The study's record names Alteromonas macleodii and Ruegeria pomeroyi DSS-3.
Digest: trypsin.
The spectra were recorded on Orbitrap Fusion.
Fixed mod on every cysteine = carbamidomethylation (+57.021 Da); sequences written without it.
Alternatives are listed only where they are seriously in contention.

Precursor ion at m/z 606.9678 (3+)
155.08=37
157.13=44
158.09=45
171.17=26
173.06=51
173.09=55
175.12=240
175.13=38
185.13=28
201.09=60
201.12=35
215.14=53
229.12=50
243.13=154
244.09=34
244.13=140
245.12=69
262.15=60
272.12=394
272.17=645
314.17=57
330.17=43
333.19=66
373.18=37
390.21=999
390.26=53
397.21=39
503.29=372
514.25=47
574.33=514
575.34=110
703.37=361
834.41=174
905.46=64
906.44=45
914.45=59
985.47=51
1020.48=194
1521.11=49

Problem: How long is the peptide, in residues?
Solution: Peptide length = 18 residues.

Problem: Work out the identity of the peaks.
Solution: 175.12 y1, 262.15 y2, 333.19 y3, 390.21 y4, 503.29 y5, 574.33 y6, 703.37 y7, 834.41 y8, 905.46 y9, 1020.48 y10, 173.06 b2, 272.12 b3, 514.25 b5, 914.45 b9, 985.47 b10, 158.09 y1-NH3, 245.12 y2-NH3, 373.18 y4-NH3, 244.13 a3, 155.08 int. AT-H2O, 157.13 int. AL-CO, 173.09 int. AT, 185.13 int. AL, 201.09 int. EA, 201.12 int. LD-CO, 215.14 int. TL, 229.12 int. LD, 243.13 int. LE, 314.17 int. LEA, 330.17 int. TLD

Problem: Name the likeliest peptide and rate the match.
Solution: DGVLEATLDAMEALGASR
Est. probability: 99%
Other contenders: none close